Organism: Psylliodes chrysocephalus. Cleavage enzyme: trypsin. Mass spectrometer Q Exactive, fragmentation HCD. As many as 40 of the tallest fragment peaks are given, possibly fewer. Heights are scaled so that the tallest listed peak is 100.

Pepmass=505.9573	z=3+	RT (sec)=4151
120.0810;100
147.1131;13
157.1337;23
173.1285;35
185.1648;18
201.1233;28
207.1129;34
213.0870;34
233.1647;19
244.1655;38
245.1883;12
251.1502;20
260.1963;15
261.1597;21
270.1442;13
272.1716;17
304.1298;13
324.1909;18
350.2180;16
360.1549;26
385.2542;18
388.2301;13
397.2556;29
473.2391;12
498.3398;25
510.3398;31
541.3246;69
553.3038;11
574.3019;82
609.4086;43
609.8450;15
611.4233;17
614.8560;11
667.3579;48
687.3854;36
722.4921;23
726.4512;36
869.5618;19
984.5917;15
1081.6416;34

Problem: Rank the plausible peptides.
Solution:
- LSSFPDFLVIHLK: 0.99

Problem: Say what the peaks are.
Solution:
147.11  y1
260.20  y2
397.26  y3
510.34  y4
609.41  y5
722.49  y6
869.56  y7
984.59  y8
1081.64  y9
541.32  y9^2
614.86  y10^2
201.12  b2
270.14  b3-H2O
173.13  a2
213.09  int. PD
233.16  int. FL-CO
251.15  int. IH
261.16  int. FL
350.22  int. VIH
360.15  int. FPD
473.24  int. PDFL
120.08  imm. F
Further peaks fit a co-eluting peptide: DGLDLLIPR, 2+, precursor 506.29. Ions: y2 272.17, y3 385.25, y4 498.34, y5 611.42, y6 726.45